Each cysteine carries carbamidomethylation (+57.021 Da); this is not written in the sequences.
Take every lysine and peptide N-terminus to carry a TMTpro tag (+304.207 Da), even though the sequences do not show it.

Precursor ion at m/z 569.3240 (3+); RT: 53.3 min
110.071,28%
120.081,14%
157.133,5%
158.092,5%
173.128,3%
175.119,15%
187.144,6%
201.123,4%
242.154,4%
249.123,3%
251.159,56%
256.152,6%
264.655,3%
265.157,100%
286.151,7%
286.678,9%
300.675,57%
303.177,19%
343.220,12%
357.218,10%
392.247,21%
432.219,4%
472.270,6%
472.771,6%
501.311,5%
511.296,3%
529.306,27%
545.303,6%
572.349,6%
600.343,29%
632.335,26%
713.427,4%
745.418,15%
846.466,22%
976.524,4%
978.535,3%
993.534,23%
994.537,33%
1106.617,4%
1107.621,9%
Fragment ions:
110.071	imm(H)
120.081	imm(F)
158.092	y1-NH3
173.128	int. IS-CO
175.119	y1
201.123	int. IS
249.123	int. FT
256.152	b2-H2O 2+
265.157	b2 2+
286.151	y2-NH3
300.675	b3 2+
303.177	y2
357.218	b4 2+
392.247	b1
432.219	y3
472.270	b6-H2O 2+
472.771	b6-H2O 2+ iso1
501.311	a2
511.296	b2-H2O
529.306	b2
545.303	y4
572.349	a3
600.343	b3
632.335	y5
713.427	b4
745.418	y6
846.466	y7
993.534	y8
1106.617	y9
Match: SHAIFTISLEQR (about even, 60%) or SHAIFTISIEQR (about even, 40%)
Mass alone cannot separate the I and L versions.
Neutral mass: 1704.950 Da

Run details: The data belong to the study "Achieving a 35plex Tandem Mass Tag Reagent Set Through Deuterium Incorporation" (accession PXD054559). Derived from Homo sapiens. Conditions of this sample: material: cells. Digestion was done with trypsin. Spectra were acquired by HCD fragmentation.